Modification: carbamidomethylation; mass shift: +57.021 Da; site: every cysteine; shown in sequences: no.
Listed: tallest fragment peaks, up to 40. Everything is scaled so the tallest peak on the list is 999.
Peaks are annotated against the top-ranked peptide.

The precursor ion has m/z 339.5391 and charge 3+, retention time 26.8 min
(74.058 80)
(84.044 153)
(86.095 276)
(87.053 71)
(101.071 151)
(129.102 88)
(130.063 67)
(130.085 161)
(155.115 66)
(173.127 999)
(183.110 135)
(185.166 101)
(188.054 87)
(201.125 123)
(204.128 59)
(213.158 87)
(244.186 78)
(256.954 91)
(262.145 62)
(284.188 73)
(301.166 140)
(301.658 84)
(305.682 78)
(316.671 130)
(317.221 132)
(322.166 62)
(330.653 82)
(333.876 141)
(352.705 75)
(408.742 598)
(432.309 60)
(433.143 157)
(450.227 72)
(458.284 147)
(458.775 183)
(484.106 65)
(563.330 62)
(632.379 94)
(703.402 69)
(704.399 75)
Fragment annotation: 262.15 y2 | 632.38 y5 | 703.40 y6 | 408.74 y7++ | 458.28 y8++ | 201.13 b2 | 130.09 y1-NH3 | 183.11 b2-H2O | 173.13 a2 | 84.04 imm. E-H2O | 86.10 imm. L/I
Hits:
- TVLALKEDK [0.95]
Modifications: none
Calculated monoisotopic mass: 1015.5914 Da
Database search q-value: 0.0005
Protein match: 65-kDa microtubule-associated protein 1 (L484_012448, W9R8X5)
Residues: 333-341

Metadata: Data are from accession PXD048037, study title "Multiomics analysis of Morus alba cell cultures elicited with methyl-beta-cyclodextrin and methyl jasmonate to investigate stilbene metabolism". Sampled organism(s): Morus alba. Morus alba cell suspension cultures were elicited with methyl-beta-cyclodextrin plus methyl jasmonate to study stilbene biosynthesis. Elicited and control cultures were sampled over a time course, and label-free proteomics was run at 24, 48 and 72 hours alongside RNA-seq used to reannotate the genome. Sample conditions: material: suspension culture cells; extract: total protein, phenol extraction, tryptic digest; treatment: control (unelicited); time: 24 h. The proteins were cleaved with trypsin. MS/MS on 6550 iFunnel Q-TOF LC/MS, fragmentation by CID.